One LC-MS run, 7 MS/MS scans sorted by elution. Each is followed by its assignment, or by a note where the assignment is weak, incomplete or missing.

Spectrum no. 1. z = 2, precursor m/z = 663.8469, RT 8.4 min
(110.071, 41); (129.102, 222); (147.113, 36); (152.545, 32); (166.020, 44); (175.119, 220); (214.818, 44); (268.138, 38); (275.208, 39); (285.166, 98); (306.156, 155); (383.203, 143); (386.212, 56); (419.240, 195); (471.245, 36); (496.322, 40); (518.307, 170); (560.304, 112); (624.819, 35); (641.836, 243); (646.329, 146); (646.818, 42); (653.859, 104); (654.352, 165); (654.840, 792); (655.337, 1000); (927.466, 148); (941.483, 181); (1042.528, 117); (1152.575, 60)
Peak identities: y1 at 175.119 | y8 at 941.483 | y8^2+ at 471.245 | y9 at 1042.528 | b2 at 285.166 | b3 at 386.212 | b8 at 927.466 | b10 at 1152.575 | y3-17 at 383.203 | b2-17 at 268.138 | parent-18^2+ at 654.840 | parent-17^2+ at 655.337
Potential peptides:
  QRTPSTQQPQR - high

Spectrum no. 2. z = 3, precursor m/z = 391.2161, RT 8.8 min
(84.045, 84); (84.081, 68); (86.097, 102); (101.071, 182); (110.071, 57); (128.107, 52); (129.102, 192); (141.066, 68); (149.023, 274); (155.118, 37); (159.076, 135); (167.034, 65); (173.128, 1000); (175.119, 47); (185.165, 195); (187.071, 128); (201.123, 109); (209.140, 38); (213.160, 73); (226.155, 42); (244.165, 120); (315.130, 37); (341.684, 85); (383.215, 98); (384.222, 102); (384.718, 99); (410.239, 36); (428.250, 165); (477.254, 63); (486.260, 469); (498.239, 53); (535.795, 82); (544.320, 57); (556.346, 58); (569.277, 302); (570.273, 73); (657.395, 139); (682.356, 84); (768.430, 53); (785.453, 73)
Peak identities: y2 at 244.165 | y4 at 428.250 | y5 at 556.346 | y6 at 657.395 | y7 at 785.453 | y9^2+ at 486.260 | y10^2+ at 535.795 | b2 at 201.123 | y1-18 at 129.102 | y2-18 at 226.155 | y4-18 at 410.239 | y7-17 at 768.430 | y7-18^2+ at 384.222 | y7-17^2+ at 384.718 | y9-18^2+ at 477.254 | a2 at 173.128 | int GE-28 at 159.076 | int GE at 187.071 | int GEQ at 315.130 | immonium E-18 at 84.045 | immonium K-17 at 84.081 | immonium Q at 101.071
Potential peptides:
  TVGEQTKPSPK - very high

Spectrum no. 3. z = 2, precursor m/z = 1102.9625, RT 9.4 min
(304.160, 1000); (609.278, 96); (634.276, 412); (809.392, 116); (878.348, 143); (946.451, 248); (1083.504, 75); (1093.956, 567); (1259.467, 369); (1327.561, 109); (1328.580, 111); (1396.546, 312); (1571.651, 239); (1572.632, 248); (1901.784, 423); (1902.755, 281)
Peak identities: y2 at 304.160 | y6 at 634.276 | y8 at 878.348 | y11 at 1259.467 | y12 at 1396.546 | b7 at 609.278 | b9 at 809.392 | b10 at 946.451 | b11 at 1083.504 | b13 at 1327.561 | b15 at 1571.651 | b19 at 1901.784 | parent-18^2+ at 1093.956
Potential peptides:
  GSAAGQHSLHHEDEDSGADER - high

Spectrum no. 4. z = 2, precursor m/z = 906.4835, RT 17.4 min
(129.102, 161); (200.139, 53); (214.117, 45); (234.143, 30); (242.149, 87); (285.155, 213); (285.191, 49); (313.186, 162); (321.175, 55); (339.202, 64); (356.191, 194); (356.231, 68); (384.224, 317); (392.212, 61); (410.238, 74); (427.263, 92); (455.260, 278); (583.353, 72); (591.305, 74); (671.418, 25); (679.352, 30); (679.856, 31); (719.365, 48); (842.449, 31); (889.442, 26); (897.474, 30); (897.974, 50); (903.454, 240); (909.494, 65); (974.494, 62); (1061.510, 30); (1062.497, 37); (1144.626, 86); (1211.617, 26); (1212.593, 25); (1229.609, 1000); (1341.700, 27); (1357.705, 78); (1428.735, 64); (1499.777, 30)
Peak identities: y2 at 234.143 | y3 at 321.175 | y4 at 392.212 | y7 at 591.305 | y9 at 719.365 | y11 at 903.454 | y12 at 974.494 | y13 at 1061.510 | y15 at 1229.609 | y16 at 1357.705 | y16^2+ at 679.352 | y17 at 1428.735 | y18 at 1499.777 | b3 at 242.149 | b4 at 313.186 | b5 at 384.224 | b6 at 455.260 | b7 at 583.353 | y1-18 at 129.102 | y15-17 at 1212.593 | a4 at 285.191 | a6 at 427.263 | parent-18^2+ at 897.474 | parent-17^2+ at 897.974 | int AK at 200.139 | int AAA at 214.117 | int AAAA at 285.155 | y16^2+ iso1 at 679.856
Potential peptides:
  VAAAAAKPASAPSGAGAAASSK - very high

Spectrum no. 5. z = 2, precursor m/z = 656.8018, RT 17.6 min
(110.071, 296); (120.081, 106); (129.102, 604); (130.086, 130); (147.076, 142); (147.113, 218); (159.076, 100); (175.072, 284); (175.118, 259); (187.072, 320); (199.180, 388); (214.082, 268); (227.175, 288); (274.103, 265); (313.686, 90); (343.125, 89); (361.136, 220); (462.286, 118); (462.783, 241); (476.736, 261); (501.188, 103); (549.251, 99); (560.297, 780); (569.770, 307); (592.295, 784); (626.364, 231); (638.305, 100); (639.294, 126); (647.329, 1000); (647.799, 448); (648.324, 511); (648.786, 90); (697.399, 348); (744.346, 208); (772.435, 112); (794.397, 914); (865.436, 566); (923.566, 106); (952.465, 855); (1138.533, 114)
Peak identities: y1 at 147.113 | y4 at 560.297 | y5 at 647.329 | y6 at 794.397 | y7 at 865.436 | y8 at 952.465 | y8^2+ at 476.736 | y10 at 1138.533 | y10^2+ at 569.770 | b2 at 175.072 | b4 at 361.136 | y1-18 at 129.102 | y1-17 at 130.086 | b3-18 at 214.082 | b4-18 at 343.125 | b6-18 at 501.188 | a2 at 147.076 | parent-18^2+ at 647.799 | int SA at 159.076 | int GE at 187.072 | int SGE at 274.103 | immonium F at 120.081
Potential peptides:
  SSGESAFSPC(cam)RK - very high

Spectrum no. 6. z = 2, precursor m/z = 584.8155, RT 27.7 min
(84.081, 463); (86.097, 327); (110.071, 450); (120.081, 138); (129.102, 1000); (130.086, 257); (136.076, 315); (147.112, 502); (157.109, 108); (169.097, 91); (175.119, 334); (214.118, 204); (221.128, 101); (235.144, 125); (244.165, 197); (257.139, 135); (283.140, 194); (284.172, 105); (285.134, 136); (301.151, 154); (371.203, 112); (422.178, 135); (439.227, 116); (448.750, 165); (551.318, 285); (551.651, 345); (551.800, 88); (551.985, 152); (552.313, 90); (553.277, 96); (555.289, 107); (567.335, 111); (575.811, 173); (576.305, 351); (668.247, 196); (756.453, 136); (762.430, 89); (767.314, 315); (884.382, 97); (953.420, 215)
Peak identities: y1 at 175.119 | y1-18 at 157.109 | parent-18^2+ at 575.811 | parent-17^2+ at 576.305 | immonium L/I at 86.097
Potential peptides:
  RPEC(cam)LGPALR - low
Looks chimeric with: VNSVVMDSC(cam)R/2 at m/z 583.77, with b2 at 214.118 | b3 at 301.151 | y5 at 668.247 | y6 at 767.314 | y8 at 953.420

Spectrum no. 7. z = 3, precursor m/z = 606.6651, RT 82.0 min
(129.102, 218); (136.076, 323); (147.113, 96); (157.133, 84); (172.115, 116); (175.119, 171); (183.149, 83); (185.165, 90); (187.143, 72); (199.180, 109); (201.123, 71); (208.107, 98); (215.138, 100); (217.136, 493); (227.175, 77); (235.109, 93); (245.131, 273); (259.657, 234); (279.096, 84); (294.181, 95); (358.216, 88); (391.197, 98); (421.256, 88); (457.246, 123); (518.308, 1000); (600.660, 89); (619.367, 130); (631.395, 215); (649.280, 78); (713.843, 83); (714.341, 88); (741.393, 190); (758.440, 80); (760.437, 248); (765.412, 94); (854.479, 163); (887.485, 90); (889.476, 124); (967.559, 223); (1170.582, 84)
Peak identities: y1 at 175.119 | y3 at 421.256 | y4 at 518.308 | y4^2+ at 259.657 | y5 at 631.395 | y6 at 760.437 | y7 at 889.476 | b2-18 at 208.107 | b7-17 at 765.412 | parent-18^3+ at 600.660 | int KDF at 391.197
Potential peptides:
  QPISLKDFEELPFVR - high
Looks chimeric with: MLLLNAVYFK/2 at m/z 606.35, with y1 at 147.113 | b2 at 245.131 | y2 at 294.181 | b3 at 358.216 | y3 at 457.246 | y6 at 741.393 | y7 at 854.479 | y8 at 967.559

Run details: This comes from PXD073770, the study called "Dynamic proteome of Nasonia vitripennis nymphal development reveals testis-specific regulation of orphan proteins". Sample: Nasonia vitripennis. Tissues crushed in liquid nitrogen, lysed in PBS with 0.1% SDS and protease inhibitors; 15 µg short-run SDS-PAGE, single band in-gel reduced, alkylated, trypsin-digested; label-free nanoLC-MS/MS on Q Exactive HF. Digested with trypsin. The mass spectrometer used for acquisition was Q Exactive HF.